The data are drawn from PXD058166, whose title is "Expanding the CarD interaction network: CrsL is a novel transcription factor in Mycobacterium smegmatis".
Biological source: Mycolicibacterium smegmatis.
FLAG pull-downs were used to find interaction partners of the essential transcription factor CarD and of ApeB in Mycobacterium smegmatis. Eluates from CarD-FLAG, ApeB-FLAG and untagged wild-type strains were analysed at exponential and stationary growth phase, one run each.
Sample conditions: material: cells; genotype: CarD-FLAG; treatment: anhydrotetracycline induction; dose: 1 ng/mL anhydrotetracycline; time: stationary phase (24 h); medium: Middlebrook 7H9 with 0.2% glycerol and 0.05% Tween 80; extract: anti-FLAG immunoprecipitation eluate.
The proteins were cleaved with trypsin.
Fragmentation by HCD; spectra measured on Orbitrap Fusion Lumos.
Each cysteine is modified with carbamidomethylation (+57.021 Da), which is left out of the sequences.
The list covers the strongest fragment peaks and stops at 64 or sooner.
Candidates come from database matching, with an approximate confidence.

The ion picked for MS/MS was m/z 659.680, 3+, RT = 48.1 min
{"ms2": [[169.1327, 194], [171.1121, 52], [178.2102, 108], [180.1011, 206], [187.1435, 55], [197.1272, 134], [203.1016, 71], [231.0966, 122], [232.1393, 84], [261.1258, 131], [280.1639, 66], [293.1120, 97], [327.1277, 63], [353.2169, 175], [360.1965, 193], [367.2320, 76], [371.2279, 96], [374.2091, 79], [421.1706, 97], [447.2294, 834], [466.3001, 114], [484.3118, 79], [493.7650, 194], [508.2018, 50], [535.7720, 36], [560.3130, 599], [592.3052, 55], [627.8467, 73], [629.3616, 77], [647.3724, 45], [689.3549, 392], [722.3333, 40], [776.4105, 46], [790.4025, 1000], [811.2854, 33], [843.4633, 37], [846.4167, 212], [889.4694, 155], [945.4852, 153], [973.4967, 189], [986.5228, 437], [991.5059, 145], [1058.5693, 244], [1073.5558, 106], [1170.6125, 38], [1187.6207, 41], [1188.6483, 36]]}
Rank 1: LGVTIYEQSPVTEISQGR [0.99]
PTMs: none
Calculated monoisotopic mass: 1976.0215 Da
Cleavages seen: 14 of 17
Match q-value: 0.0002
Neutral mass: 1976.018 Da
Matched peaks: 169.1327 [internal-PV-CO]; 171.1121 [b2+]; 197.1272 [internal-PV]; 203.1016 [internal-TE-CO]; 231.0966 [internal-TE]; 232.1393 [y2+]; 293.1120 [internal-YE]; 353.2169 [b4-H2O+]; 360.1965 [y3+]; 371.2279 [b4+]; 421.1706 [internal-YEQ]; 447.2294 [y4+]; 466.3001 [b5-H2O+]; 484.3118 [b5+]; 493.7650 [y9++]; 508.2018 [internal-YEQS]; 560.3130 [y5+]; 592.3052 [y11-H2O++]; 629.3616 [b6-H2O+]; 647.3724 [b6+]; 689.3549 [y6+]; 776.4105 [b7+]; 790.4025 [y7+]; 889.4694 [y8+]; 973.4967 [b9-H2O+]; 986.5228 [y9+]; 991.5059 [b9+]; 1073.5558 [y10+]; 1187.6207 [b11+]
Likely interfering peptide: LM[+15.9949]LVDVDADALK [z=2] - 261.1258 [b2+]; 374.2091 [b3+]; 846.4167 [y8+]; 945.4852 [y9+]; 1058.5693 [y10+]